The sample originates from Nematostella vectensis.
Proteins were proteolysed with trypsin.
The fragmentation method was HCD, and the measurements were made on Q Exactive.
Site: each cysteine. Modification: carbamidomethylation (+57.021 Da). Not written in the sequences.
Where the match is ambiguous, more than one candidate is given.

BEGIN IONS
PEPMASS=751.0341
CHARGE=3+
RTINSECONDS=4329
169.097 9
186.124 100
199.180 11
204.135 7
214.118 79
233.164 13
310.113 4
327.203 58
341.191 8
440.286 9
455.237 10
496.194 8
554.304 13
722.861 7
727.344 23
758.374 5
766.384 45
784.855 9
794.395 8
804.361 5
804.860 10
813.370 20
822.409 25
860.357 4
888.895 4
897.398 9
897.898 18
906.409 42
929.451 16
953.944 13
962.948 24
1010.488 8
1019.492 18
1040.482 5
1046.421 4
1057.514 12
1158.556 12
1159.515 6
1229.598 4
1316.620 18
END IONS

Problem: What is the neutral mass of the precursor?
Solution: In daltons, 2250.080, from (m/z − 1.00728) × 3.

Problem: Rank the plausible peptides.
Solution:
  NVIIWGN(+0.98)HSATQYPDVNHGK	0.98

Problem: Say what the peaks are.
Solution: 186.12 = a2; 204.14 = y2; 214.12 = b2; 310.11 = int GN(+0.98)H; 327.20 = b3; 341.19 = y3; 440.29 = b4; 455.24 = y4; 496.19 = int WGN(+0.98)H; 554.30 = y5; 727.34 = y13++; 766.38 = y7; 784.86 = y14++; 804.36 = y15-H2O++; 804.86 = y15-NH3++; 813.37 = y15++; 897.40 = y16-H2O++; 897.90 = y16-NH3++; 906.41 = y16++; 929.45 = y8; 953.94 = y17-H2O++; 962.95 = y17++; 1010.49 = y18-H2O++; 1019.49 = y18++; 1040.48 = y9-NH3; 1057.51 = y9; 1158.56 = y10; 1229.60 = y11; 1316.62 = y12

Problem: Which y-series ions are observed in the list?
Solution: y2, y3, y4, y5, y7, y8, y9, y10, y11, y12, y13, y14, y15, y16, y17 and y18.